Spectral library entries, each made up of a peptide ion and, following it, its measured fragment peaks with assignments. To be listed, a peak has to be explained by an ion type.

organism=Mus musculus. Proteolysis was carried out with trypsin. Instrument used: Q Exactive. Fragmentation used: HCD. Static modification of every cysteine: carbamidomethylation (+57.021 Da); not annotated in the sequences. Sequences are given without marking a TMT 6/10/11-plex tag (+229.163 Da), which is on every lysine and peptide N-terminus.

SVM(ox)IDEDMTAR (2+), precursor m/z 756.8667
104.05 -> 8 [Imm-M]
112.09 -> 6 [Imm-R-NH3]
157.11 -> 4 [y1-H2O]
158.09 -> 19 [y1-NH3]
173.09 -> 3 [int TA]
175.12 -> 69 [y1]
229.13 -> 10 [y2-NH3]
230.17 -> 81 [intact tag]
245.08 -> 9 [int DE]
246.16 -> 9 [y2]
289.21 -> 26 [a1]
317.20 -> 64 [b1]
330.18 -> 9 [y3-NH3]
360.10 -> 8 [int DED]
388.28 -> 56 [a2]
398.26 -> 6 [b2-H2O]
416.27 -> 33 [b2]
478.24 -> 97 [y4]
499.31 -> 27 [b3-CH4SO]
563.31 -> 7 [b3]
593.27 -> 16 [y5]
612.39 -> 17 [b4-CH4SO]
722.31 -> 41 [y6]
724.87 -> 100 [precursor-CH4SO++]
727.42 -> 35 [b5-CH4SO]
791.42 -> 4 [b5]
837.34 -> 7 [y7]
856.47 -> 8 [b6-CH4SO]
950.43 -> 11 [y8]
971.49 -> 46 [b7-CH4SO]
1033.47 -> 14 [y9-CH4SO]
1132.53 -> 6 [y10-CH4SO]
Confidence: secure

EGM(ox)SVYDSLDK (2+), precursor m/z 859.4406
136.08 -> 2 [Imm-Y]
230.17 -> 95 [intact tag]
331.22 -> 26 [a1]
359.21 -> 28 [b1]
359.25 -> 2 [y1-NH3]
376.28 -> 100 [y1]
416.23 -> 17 [b2]
491.30 -> 11 [y2]
499.27 -> 12 [b3-CH4SO]
586.30 -> 17 [b4-CH4SO]
604.39 -> 6 [y3]
622.31 -> 1 [a4]
650.30 -> 4 [b4]
685.37 -> 13 [b5-CH4SO]
691.42 -> 37 [y4]
806.45 -> 6 [y5]
827.44 -> 48 [precursor-CH4SO++]
827.94 -> 71 [precursor-CH4SO++ 13C]
848.43 -> 7 [b6-CH4SO]
963.46 -> 28 [b7-CH4SO]
969.51 -> 11 [y6]
1027.46 -> 2 [b7]
1050.49 -> 4 [b8-CH4SO]
1068.58 -> 7 [y7]
1155.60 -> 2 [y8]
1163.57 -> 2 [b9-CH4SO]
1278.61 -> 11 [b10-CH4SO]
1279.61 -> 14 [b10-CH4SO 13C]
Confidence: secure